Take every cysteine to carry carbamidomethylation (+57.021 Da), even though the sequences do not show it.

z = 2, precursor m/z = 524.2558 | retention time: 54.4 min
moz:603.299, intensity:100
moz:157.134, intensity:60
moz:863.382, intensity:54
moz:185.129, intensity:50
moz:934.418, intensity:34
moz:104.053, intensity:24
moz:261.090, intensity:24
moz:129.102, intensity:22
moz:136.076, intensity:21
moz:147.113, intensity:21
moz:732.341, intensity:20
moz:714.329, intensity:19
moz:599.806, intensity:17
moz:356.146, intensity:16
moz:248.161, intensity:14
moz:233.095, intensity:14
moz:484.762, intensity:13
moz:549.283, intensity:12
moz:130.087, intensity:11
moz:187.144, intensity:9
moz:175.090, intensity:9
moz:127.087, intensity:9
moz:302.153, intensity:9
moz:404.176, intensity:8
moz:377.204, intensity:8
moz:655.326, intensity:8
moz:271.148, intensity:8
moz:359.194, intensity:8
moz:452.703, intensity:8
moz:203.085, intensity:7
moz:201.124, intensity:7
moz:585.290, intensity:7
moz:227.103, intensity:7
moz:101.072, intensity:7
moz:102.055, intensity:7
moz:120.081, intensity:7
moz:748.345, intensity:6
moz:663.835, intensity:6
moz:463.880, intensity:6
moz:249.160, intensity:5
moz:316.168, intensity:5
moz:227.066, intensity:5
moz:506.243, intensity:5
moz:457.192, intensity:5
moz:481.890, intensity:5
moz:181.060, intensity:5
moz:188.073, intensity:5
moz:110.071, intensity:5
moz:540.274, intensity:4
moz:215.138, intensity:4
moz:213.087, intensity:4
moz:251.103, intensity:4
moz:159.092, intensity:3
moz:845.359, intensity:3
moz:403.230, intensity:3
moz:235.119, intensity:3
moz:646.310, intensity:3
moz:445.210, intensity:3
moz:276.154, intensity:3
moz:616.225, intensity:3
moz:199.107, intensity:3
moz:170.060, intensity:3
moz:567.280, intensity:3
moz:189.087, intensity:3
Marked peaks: y1 +K (147.113), y2 +T (248.161), y3 +E (377.204), y4 +E (506.243), y5 +P (603.299), y5²⁺ (302.153), y6 +E (732.341), y7 +M (863.382), y8 +A (934.418), b2 +LA (185.129), b3 +M (316.168), b4 +E (445.210), y1-H2O (129.102), y1-NH3 (130.087), y3-H2O (359.194), y5-H2O (585.290), y6-H2O (714.329), a2 (157.134), int(AM-CO) (175.090), int(EP-CO) (199.107), int(AM) (203.085), int(EP) (227.103), int(ME-CO) (233.095), int(ME) (261.090), int(EPE) (356.146), int(PEET) (457.192), imm. E (102.055), imm. M (104.053)
Call: LAMEPEETK
Probability correct: 99%
PTMs: none
Formula: C44H74N10O17S
Precursor mass error: +1.6 ppm
Matched intensity: 71%
Bonds covered: 8 of 8
Taxon: Homo sapiens
Measured neutral mass: 1046.497 Da

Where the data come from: organism=Homo sapiens. Sample conditions: material: colorectal tissue, microdissected cells (FFPE); clinical group: adenoma. Enzyme: trypsin. Tandem mass spectra were obtained by HCD.